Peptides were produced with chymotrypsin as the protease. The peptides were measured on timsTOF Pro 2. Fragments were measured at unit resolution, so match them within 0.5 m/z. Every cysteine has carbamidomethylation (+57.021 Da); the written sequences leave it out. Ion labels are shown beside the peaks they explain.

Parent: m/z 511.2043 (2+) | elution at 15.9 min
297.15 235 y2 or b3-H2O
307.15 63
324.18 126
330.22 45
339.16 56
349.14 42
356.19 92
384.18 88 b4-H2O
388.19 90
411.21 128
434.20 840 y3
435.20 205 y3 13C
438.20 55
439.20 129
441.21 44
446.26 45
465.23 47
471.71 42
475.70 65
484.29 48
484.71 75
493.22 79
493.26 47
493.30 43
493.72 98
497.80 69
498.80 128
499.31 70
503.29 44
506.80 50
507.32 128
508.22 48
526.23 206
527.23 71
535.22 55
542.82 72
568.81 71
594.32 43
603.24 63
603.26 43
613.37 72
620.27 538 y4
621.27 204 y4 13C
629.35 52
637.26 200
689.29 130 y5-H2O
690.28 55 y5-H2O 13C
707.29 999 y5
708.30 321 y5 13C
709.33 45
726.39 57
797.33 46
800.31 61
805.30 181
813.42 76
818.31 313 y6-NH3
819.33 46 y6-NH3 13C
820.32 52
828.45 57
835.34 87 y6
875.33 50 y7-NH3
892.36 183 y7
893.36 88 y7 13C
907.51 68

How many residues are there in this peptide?
The peptide is 8 residues long.

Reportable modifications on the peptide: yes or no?
No, none.

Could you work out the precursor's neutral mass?
The expression (m/z − 1.00728) × 2 evaluates to 1020.394 Da.

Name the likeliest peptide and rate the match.
EGQSWHDY (confidence 0.99)

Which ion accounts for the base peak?
The peak at m/z 707.29 is y5: the last 5 residues (SWHDY), charge 1+.

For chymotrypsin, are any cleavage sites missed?
Total missed: 1 (after W5).